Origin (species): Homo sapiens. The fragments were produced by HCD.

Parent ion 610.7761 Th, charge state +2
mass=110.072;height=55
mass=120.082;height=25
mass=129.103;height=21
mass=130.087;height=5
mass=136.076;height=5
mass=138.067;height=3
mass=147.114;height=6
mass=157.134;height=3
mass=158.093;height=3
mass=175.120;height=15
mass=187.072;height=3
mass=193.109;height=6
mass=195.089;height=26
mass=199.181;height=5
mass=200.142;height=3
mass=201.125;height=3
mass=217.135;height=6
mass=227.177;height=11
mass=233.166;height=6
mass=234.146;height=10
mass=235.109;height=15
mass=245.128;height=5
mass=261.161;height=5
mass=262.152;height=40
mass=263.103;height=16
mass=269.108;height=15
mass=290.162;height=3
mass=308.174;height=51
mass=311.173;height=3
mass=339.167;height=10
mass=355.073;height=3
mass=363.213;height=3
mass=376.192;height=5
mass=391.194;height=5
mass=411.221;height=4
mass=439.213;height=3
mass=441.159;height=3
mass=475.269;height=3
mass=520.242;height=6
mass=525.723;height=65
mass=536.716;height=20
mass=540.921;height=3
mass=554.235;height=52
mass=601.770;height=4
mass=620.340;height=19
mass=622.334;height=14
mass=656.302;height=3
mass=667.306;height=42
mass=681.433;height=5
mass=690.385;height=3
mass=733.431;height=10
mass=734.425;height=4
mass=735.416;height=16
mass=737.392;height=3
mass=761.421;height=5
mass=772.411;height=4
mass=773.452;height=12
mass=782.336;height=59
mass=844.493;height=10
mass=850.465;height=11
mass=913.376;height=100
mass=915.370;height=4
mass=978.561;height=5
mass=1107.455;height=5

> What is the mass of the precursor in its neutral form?
The neutral mass is 1219.538 Da, from (m/z − 1.00728) × 2.

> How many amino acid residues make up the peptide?
Residues: 10.

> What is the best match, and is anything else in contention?
- IGHMDFEESR	0.99

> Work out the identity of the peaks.
913.38 y7
525.72 y8^2
782.34 y6
110.07 immonium H
554.24 b5
308.17 b3
667.31 y5
262.15 y2
195.09 int(GH)
120.08 immonium F
263.10 int(DF)
269.11 int(HM)
175.12 y1
235.11 int(DF-CO)
520.24 y4
245.13 y2-NH3
1107.46 y9
391.19 y3
601.77 parent-H2O^2
411.22 a4
158.09 y1-NH3
290.16 b3-H2O
439.21 b4
441.16 int(GHMD)

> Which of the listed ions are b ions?
b3, b4 and b5.

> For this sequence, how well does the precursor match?
The m/z should be 610.7719 in theory, so the error is +6.9 ppm.